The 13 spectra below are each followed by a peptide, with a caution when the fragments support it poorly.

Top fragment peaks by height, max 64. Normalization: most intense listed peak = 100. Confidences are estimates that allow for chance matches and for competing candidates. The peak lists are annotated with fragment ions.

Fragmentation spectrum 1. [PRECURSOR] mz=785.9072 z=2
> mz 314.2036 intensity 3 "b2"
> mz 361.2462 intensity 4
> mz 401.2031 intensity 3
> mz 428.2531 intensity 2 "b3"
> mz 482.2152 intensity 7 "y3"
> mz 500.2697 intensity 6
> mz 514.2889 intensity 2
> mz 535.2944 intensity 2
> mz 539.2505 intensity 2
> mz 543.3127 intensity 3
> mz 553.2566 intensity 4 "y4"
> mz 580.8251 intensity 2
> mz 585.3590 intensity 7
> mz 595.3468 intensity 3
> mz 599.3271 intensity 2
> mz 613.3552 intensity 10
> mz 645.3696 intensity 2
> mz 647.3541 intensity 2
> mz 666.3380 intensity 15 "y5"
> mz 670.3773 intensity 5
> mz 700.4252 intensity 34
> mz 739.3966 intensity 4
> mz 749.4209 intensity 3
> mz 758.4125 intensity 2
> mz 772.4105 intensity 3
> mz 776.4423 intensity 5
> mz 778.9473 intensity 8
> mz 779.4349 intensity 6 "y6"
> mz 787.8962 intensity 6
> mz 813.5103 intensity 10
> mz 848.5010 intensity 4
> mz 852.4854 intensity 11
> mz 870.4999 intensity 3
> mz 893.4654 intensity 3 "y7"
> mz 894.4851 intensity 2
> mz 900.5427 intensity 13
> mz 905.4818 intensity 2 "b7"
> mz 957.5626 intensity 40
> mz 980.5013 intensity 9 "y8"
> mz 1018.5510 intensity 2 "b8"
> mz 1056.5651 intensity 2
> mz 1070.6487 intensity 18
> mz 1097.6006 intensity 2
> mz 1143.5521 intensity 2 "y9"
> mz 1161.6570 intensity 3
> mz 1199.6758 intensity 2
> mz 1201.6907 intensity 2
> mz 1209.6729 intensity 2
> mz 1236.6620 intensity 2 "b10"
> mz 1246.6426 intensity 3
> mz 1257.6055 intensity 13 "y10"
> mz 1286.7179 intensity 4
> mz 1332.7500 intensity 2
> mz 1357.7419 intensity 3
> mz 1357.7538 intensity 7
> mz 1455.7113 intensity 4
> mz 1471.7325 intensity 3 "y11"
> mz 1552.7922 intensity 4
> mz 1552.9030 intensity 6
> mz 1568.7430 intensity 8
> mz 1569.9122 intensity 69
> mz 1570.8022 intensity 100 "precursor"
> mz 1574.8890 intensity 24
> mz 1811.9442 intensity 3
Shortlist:
#1 VK[+86.0368]NYSNLLAFC[+57.0215]R 0.40

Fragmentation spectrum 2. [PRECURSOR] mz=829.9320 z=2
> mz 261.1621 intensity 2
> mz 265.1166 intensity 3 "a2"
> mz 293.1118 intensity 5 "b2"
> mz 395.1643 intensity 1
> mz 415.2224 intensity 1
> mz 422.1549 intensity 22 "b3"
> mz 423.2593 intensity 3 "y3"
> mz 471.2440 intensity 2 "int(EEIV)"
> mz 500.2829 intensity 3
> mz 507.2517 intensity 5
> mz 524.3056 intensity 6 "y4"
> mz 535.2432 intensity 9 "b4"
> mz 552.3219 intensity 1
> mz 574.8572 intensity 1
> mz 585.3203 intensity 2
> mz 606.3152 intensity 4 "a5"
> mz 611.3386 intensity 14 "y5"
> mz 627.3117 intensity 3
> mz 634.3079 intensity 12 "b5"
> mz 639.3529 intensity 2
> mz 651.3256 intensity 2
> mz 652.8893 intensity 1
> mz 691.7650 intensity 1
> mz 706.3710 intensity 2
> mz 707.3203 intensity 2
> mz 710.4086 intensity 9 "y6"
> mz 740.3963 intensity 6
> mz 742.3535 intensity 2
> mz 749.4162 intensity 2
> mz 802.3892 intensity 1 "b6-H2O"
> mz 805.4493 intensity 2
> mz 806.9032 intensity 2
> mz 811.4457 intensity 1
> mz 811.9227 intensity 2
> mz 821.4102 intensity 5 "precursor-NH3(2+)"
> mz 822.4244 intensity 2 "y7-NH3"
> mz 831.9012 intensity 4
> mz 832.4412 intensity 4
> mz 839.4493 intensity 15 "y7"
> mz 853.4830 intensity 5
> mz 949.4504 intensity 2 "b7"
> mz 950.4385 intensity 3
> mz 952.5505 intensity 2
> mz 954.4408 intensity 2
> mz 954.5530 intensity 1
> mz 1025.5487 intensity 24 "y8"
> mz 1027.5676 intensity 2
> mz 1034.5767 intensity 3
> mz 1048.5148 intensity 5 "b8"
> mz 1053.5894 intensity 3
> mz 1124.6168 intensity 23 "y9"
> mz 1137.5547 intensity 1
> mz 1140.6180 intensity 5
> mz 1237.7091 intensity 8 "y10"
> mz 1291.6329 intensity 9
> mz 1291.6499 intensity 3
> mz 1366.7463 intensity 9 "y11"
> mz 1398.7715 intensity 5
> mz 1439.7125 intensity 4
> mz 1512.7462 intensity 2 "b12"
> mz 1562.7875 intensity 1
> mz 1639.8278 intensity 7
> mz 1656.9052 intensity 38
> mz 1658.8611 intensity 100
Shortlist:
#1 YEEIVK[+58.0055]EVSTYIK 0.75

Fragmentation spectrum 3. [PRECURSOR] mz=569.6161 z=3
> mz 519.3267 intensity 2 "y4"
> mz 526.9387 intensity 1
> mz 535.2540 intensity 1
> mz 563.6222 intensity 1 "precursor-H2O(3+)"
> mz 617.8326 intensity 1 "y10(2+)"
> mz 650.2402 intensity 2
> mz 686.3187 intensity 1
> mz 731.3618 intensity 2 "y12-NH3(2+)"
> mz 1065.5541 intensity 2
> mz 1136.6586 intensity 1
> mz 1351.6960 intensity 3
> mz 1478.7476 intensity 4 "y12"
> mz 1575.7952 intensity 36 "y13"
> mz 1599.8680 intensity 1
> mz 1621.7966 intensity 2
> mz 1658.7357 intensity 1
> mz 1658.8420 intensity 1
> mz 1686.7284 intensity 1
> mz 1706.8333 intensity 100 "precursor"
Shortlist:
#1 MPEDGLSEDK[+86.0368]KPFK 0.35

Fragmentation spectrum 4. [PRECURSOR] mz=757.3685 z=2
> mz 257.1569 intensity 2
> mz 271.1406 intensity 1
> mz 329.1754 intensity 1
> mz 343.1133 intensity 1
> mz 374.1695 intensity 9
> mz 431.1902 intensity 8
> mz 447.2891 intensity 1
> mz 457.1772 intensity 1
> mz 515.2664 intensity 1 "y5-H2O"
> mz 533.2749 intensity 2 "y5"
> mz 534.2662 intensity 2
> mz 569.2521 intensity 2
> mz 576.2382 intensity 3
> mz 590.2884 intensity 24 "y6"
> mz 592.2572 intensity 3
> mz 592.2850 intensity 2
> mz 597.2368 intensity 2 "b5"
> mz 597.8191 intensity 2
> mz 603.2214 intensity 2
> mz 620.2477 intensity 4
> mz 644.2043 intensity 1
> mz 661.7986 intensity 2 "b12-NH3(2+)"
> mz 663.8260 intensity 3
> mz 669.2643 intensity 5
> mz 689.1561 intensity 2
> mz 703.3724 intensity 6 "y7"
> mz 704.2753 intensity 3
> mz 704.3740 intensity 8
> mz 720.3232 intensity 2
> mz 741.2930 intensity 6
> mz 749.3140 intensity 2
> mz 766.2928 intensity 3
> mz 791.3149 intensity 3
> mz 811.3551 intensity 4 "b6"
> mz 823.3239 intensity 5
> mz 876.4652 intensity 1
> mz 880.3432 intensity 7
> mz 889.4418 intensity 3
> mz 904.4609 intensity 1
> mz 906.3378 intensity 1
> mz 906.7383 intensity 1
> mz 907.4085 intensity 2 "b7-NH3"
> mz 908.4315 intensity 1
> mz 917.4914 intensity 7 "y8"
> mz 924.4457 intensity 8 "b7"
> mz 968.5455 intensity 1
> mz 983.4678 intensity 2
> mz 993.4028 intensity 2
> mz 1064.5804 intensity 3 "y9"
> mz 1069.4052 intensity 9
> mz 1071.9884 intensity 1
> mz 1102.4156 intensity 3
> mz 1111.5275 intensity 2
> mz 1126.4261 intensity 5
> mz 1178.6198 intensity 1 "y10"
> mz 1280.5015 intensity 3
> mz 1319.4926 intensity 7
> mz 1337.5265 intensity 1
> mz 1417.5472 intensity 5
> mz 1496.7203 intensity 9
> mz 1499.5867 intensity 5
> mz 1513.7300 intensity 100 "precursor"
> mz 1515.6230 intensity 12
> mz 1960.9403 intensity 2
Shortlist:
#1 STM[+15.9949]NFK[+86.0368]IGGATER 0.90
Mods: oxidation on M3 and hydroxyisobutyrylation on K6; Chemical formula: C63H104N18O23S; Share of listed intensity explained: 49%; Taxon: Mus musculus

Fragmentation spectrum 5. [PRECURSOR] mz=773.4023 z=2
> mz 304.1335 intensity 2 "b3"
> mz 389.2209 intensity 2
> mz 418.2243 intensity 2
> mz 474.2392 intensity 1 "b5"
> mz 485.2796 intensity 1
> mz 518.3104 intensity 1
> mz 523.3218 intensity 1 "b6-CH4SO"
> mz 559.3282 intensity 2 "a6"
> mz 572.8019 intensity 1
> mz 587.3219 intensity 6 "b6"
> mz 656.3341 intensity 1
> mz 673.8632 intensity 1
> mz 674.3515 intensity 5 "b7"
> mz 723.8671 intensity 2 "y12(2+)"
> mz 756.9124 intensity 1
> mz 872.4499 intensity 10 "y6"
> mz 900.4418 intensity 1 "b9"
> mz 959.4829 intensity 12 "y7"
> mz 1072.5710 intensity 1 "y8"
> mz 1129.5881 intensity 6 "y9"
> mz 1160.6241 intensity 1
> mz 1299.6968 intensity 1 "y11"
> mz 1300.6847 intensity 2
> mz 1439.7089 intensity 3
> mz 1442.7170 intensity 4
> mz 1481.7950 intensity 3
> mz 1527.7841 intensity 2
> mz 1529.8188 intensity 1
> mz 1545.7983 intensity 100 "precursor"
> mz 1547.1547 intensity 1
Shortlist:
#1 VM[+15.9949]GLGLSPEEK[+86.0368]QR 0.75

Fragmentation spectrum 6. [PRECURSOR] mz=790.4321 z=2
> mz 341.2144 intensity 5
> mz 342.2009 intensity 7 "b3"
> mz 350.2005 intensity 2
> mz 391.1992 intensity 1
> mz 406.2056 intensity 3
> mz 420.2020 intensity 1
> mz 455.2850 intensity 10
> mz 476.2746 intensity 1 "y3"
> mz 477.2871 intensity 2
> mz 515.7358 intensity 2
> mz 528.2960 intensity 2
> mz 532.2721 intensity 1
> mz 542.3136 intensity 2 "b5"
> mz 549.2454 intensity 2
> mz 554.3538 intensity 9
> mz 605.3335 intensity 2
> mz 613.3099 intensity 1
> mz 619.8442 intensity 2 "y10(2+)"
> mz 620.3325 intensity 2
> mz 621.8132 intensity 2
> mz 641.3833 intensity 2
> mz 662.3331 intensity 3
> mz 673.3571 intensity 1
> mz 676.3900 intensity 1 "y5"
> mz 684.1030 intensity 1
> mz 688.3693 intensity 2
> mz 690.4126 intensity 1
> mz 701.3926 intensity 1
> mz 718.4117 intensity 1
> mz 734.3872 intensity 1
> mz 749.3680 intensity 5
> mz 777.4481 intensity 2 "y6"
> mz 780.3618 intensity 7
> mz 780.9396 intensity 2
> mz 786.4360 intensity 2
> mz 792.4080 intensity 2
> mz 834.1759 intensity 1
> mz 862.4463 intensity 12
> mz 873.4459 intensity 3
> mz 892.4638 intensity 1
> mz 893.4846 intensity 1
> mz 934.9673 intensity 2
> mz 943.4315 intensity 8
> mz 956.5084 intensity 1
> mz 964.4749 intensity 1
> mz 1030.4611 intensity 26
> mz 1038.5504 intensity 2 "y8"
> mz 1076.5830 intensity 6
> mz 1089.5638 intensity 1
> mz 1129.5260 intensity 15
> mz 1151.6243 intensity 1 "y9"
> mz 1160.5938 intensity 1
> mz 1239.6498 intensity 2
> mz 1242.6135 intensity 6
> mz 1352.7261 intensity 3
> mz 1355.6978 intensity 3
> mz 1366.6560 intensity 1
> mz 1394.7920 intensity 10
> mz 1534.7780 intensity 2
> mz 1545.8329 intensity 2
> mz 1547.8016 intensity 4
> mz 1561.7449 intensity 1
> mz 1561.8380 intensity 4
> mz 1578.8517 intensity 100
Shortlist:
#1 IIDSLFNTVTDKK[+86.0368] 0.30
#2 IIDSLFNTVTDK[+86.0368]K 0.10

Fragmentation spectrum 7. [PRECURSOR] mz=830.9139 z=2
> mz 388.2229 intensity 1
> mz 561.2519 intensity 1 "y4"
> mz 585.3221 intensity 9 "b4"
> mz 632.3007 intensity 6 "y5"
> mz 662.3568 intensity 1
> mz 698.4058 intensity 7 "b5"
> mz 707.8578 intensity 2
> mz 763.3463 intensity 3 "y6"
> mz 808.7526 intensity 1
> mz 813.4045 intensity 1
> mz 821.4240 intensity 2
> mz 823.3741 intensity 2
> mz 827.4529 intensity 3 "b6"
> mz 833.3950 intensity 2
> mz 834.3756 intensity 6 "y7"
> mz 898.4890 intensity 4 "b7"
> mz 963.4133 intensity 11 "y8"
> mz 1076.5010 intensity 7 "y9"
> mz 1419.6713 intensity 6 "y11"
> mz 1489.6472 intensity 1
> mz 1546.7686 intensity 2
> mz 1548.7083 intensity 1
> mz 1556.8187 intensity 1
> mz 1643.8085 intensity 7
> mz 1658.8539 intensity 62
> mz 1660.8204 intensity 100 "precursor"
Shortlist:
#1 LQEK[+86.0368]IEAMAEQER 0.90
Mods: hydroxyisobutyrylation on K4; Chemical formula: C69H117N19O26S; Share of listed intensity explained: 65%; Taxon: Mus musculus

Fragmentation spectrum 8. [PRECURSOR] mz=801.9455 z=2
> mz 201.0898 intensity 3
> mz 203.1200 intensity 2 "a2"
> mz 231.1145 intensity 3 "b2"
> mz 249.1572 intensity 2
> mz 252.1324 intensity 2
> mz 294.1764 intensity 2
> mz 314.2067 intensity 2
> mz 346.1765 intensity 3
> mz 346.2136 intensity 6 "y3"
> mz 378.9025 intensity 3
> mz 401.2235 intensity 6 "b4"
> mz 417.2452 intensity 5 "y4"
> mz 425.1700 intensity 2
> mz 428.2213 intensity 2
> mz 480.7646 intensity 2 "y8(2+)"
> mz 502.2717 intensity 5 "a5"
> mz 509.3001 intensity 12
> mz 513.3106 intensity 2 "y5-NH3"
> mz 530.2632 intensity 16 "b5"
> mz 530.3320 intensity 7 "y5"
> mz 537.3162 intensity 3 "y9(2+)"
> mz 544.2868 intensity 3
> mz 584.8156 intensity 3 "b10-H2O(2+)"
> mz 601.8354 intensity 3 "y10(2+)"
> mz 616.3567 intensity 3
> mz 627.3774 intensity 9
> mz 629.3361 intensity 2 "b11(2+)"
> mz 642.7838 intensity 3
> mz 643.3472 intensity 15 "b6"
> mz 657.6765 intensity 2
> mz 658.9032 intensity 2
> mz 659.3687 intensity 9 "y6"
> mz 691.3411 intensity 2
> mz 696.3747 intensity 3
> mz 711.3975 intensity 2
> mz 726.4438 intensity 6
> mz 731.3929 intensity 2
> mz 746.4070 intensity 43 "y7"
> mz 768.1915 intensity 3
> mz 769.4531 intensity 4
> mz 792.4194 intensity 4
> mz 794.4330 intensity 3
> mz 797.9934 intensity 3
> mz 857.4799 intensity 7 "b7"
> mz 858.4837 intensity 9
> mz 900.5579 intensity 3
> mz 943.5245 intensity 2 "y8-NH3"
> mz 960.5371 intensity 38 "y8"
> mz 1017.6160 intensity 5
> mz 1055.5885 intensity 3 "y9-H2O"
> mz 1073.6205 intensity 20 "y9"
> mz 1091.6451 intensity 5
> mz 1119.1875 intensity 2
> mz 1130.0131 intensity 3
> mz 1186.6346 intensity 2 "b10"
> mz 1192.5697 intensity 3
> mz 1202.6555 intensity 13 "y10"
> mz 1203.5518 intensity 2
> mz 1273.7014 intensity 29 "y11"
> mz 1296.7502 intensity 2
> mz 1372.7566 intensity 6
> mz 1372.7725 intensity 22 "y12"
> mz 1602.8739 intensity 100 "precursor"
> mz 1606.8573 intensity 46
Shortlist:
#1 MVVAELK[+86.0368]SELAQAK 0.90
Mods: hydroxyisobutyrylation on K7; Chemical formula: C70H123N17O23S; Share of listed intensity explained: 68%; Taxon: Mus musculus

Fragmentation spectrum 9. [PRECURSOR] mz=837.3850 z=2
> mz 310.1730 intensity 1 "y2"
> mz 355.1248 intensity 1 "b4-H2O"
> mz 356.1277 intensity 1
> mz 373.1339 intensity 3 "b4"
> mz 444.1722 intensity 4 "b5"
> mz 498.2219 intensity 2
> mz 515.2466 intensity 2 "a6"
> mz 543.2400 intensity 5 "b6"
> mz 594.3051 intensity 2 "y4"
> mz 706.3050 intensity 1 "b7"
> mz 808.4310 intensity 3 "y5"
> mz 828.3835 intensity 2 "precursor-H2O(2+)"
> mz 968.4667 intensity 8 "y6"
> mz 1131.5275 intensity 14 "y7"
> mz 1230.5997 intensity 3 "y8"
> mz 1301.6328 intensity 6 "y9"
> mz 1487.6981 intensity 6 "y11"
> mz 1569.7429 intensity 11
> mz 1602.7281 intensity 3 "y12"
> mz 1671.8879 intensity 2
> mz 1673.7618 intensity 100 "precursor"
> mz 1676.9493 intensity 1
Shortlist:
#1 ADGEAVYC[+57.0215]K[+86.0368]FHYK 0.90
Mods: carbamidomethylation on C8 and hydroxyisobutyrylation on K9; Chemical formula: C76H108N18O23S; Share of listed intensity explained: 90%; Taxon: Mus musculus; Termini: one end was not made by the enzyme

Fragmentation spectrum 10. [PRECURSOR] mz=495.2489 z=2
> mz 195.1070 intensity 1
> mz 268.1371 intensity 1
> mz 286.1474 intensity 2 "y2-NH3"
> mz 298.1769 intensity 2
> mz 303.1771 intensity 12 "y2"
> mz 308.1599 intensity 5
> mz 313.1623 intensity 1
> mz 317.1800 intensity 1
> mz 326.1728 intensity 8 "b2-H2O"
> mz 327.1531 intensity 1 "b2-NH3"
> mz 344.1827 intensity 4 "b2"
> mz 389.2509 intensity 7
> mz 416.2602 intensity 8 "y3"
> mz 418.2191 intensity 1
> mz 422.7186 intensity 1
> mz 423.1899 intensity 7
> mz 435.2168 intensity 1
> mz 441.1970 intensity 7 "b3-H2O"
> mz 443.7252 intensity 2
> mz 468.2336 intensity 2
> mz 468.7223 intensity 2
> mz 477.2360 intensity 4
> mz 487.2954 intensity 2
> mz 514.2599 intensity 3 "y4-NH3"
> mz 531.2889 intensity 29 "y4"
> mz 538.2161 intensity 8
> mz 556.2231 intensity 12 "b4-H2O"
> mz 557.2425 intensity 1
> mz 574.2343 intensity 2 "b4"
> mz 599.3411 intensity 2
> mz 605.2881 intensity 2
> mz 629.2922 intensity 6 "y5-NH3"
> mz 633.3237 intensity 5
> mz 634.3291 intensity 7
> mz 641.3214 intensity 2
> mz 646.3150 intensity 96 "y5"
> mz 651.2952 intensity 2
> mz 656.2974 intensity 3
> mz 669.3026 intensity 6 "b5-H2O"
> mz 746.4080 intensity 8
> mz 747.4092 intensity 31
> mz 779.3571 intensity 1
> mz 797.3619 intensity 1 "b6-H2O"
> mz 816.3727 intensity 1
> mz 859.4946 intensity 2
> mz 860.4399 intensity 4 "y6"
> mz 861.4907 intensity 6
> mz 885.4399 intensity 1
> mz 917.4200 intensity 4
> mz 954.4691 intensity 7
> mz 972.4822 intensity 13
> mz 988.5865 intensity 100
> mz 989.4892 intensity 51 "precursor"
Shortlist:
#1 EK[+86.0368]DDIQR 0.90
Mods: hydroxyisobutyrylation on K2; Chemical formula: C40H68N12O17; Share of listed intensity explained: 50%; Taxon: Mus musculus

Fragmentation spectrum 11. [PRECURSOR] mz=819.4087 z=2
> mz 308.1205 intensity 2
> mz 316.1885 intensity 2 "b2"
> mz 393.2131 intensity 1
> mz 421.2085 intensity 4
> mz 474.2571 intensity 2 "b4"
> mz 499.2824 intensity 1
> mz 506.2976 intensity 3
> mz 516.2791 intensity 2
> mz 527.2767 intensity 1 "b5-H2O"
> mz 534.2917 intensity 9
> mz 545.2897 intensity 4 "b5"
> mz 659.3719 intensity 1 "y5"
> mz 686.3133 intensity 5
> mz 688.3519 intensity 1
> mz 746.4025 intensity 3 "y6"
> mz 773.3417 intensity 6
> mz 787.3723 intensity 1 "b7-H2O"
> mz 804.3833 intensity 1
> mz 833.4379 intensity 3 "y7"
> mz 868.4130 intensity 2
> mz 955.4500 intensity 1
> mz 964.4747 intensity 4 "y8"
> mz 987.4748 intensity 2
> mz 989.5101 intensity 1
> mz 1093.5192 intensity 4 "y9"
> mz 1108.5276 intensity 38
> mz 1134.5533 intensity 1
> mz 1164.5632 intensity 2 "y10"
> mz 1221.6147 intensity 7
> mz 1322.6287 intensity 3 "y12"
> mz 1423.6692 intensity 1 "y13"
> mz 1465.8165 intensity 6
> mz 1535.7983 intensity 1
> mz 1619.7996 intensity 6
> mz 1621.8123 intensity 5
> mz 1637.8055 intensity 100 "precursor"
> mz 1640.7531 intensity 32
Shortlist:
#1 K[+86.0368]TGTAEMSSILEER 0.40

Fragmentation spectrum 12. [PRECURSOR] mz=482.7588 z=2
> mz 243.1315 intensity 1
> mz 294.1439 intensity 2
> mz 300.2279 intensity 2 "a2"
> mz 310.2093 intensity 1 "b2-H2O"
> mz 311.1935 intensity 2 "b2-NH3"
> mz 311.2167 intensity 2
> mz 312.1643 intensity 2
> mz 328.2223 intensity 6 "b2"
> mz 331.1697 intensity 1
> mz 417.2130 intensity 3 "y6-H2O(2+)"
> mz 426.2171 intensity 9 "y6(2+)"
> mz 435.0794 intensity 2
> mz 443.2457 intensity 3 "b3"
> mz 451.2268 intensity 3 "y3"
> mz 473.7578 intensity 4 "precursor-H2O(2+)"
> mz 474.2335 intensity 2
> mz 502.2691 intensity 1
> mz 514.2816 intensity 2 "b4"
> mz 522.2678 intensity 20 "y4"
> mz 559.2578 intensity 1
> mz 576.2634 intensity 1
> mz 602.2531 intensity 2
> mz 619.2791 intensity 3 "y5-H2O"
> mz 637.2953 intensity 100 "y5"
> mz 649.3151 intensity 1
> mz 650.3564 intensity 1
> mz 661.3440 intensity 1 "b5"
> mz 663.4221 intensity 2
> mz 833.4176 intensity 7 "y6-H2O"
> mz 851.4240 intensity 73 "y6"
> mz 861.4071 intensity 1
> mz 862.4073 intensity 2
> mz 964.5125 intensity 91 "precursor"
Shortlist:
#1 IK[+86.0368]DAFER 0.90
Mods: hydroxyisobutyrylation on K2; Chemical formula: C43H69N11O14; Share of listed intensity explained: 93%; Taxon: Mus musculus

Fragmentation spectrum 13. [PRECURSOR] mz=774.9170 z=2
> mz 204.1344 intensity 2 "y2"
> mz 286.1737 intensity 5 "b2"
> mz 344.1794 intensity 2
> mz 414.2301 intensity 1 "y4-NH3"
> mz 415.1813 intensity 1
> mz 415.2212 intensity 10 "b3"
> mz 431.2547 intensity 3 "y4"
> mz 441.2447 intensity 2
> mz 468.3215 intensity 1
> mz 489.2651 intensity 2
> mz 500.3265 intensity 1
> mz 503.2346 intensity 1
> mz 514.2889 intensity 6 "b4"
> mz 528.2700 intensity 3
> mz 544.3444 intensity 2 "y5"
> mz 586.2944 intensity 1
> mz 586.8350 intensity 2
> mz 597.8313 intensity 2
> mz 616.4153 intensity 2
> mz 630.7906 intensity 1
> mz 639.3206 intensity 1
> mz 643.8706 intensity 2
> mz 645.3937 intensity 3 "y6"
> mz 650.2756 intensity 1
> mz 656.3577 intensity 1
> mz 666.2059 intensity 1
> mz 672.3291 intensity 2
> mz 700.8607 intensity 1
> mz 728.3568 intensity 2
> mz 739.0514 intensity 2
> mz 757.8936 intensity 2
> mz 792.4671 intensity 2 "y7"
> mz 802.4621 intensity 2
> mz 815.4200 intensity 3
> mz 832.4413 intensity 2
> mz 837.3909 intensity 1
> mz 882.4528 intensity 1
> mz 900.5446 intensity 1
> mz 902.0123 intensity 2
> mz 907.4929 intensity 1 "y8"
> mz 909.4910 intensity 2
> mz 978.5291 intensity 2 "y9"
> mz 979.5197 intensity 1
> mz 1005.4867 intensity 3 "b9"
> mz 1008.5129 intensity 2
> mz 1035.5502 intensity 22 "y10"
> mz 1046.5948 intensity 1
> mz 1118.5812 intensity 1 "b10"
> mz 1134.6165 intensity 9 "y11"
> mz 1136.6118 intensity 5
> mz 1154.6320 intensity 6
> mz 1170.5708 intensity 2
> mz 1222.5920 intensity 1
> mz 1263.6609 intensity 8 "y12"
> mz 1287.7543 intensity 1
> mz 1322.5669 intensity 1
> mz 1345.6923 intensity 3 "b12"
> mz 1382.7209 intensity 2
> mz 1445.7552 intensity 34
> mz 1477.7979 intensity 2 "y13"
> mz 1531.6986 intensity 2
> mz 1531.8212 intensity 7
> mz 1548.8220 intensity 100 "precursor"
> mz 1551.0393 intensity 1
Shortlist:
#1 AK[+86.0368]EVGADFTIQVGK 0.90
Mods: hydroxyisobutyrylation on K2; Chemical formula: C69H113N17O23; Share of listed intensity explained: 61%; Taxon: Mus musculus

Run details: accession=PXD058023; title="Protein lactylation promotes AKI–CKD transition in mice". The biological source of the sample is Mus musculus. Enzymatic digestion was performed using trypsin. The spectra were recorded on timsTOF Pro. Charge deconvolution was applied to those fragments whose charge was readable.